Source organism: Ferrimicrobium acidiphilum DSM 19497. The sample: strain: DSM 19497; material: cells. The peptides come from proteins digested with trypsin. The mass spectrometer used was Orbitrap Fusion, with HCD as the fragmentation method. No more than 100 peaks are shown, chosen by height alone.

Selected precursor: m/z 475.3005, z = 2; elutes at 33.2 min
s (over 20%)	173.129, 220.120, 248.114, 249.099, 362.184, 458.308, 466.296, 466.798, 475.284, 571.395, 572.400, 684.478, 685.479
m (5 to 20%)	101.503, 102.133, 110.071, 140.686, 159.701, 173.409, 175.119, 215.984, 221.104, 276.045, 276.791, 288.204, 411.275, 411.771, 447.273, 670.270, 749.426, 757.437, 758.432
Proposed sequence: QHLIGILR
Confidence in the match: very high, 99%
Lower-ranked matches: none in contention
Modifications: none; Calculated mass: 948.5869 Da; Bond coverage: 6 of 7; From protein: Cell wall synthesis protein Wag31 (FEAC_18950, A0A0D8FTG4); Protein positions: 207-214; Species: Ferrimicrobium acidiphilum; Neutral mass: 948.586 Da
Marked peaks: 110.071 -> H immonium, 175.119 -> y(1), 248.114 -> b(2)-H2O, 249.099 -> b(2)-NH3, 288.204 -> y(2), 362.184 -> b(3)-NH3, 411.275 -> y(7)++, 458.308 -> y(4), 466.296 -> prec-H2O++, 466.798 -> prec-H2O++ isotope, 571.395 -> y(5), 572.400 -> y(5) isotope, 684.478 -> y(6), 685.479 -> y(6) isotope